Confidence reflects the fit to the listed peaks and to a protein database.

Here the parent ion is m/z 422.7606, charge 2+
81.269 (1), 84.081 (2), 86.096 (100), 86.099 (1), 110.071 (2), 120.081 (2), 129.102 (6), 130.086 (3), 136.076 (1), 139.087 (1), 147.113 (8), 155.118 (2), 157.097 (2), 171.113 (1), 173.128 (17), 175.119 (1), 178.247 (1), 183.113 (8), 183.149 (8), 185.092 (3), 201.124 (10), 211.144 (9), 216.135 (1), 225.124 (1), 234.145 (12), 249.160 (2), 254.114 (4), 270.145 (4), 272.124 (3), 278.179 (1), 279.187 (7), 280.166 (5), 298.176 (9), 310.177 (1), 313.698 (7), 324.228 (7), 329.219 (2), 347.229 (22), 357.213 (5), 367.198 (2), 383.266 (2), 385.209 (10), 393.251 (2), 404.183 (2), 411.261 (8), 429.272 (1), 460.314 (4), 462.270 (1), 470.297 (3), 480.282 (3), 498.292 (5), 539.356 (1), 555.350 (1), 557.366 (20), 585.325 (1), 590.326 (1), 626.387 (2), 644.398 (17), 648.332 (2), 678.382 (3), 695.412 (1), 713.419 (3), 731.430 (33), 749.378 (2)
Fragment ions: {"147.113": "y1", "234.145": "y2", "347.229": "y3", "460.314": "y4", "557.366": "y5", "279.187": "y5 2+", "644.398": "y6", "731.430": "y7", "201.124": "b2", "385.209": "b4", "498.292": "b5", "129.102": "y1-H2O", "130.086": "y1-NH3", "216.135": "y2-H2O", "329.219": "y3-H2O", "539.356": "y5-H2O", "626.387": "y6-H2O", "313.698": "y6-H2O 2+", "713.419": "y7-H2O", "357.213": "y7-H2O 2+", "183.113": "b2-H2O", "270.145": "b3-H2O", "367.198": "b4-H2O", "480.282": "b5-H2O", "173.128": "a2", "470.297": "a5", "157.097": "SP-CO internal", "183.149": "PI-CO internal", "185.092": "SP internal", "211.144": "PI internal", "254.114": "SSP-H2O internal", "272.124": "SSP internal", "280.166": "SPI-H2O internal", "298.176": "SPI internal", "324.228": "PIL internal", "411.261": "SPIL internal", "84.081": "imm. K-NH3", "86.096": "imm. L/I"}
Likeliest peptide: ISSPILSK, probability 0.99
PTMs: none
Calculated monoisotopic mass: 843.5066 Da
Matched intensity: 91%
Observed mass: 843.507 Da
Residues whose order the peaks leave open: none

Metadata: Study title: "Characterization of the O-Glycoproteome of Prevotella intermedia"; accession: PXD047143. Sample source (organism): Prevotella intermedia ATCC 25611 = DSM 20706. Recorded for this sample: strain: ATCC 25611. The sample was digested using trypsin. Fragment spectra were generated by HCD and measured on Orbitrap Fusion Lumos.